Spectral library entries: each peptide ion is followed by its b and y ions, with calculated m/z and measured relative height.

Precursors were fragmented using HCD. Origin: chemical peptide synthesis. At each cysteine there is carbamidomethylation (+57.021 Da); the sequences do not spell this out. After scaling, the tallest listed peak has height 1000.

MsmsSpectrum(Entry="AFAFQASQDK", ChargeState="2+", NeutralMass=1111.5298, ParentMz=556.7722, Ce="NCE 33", peak_mz=[147.113,219.113,262.140,290.150,338.667,390.198,412.201,437.218,477.230,521.254,548.267,565.277,676.326,823.394,894.432,1041.500], intensity=[40,1000,110,400,20,80,80,20,290,20,460,10,300,450,610,10], label=["y1","b2","y2","b3","y6^2","y3","y7^2","b4","y4","y9^2","y5","b5","y6","y7","y8","y9"])

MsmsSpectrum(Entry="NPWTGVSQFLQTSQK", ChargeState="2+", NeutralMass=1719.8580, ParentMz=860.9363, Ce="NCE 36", peak_mz=[147.113,212.103,275.171,362.203,398.182,463.251,499.230,591.310,704.394,851.462,979.521,1066.553,1165.621,1222.643,1323.690], intensity=[315,426,222,667,1000,963,93,648,648,667,222,926,167,593,444], label=["y1","b2","y2","y3","b3","y4","b4","y5","y6","y7","y8","y9","y10","y11","y12"])

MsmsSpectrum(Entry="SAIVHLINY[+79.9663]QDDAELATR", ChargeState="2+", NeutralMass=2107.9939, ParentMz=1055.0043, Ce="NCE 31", peak_mz=[175.119,272.160,347.204,460.288,508.288,621.372,660.367,734.456,775.394,848.499,869.893,919.428,975.970,1018.480,1261.510,1375.553,1488.637,1601.721,1738.780], intensity=[500,430,80,280,770,790,470,340,240,70,1000,330,140,230,120,660,870,420,120], label=["y1","b3","y3","y4","b5","b6","y6","b7","y7","b8","y14^2","y15^2","y16^2","y9","y10","y11","y12","y13","y14"])

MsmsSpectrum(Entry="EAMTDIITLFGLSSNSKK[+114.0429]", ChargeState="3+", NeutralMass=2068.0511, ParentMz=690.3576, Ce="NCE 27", peak_mz=[201.087,261.156,332.127,382.698,389.251,439.241,467.751,476.283,541.285,548.202,590.326,597.828,648.351,661.286,677.358,704.893,761.435,764.390,774.370,818.949,869.473,875.418,877.474,934.495,934.993,970.512,988.502,1081.564,1192.592,1194.648,1295.695,1408.779], intensity=[310,60,60,60,40,90,100,80,300,30,160,160,390,70,380,660,360,890,50,630,820,60,230,1000,280,150,50,690,40,170,210,30], label=["b2","y1","b3","y6^2","y2","y7^2","y8^2","y3","y9^2","b5","y4","y10^2","y11^2","b6","y5","y12^2","y13^2","y6","b7","y14^2","y15^2","b8","y7","y8","y16^2","y17^2","b9","y9","b11","y10","y11","y12"])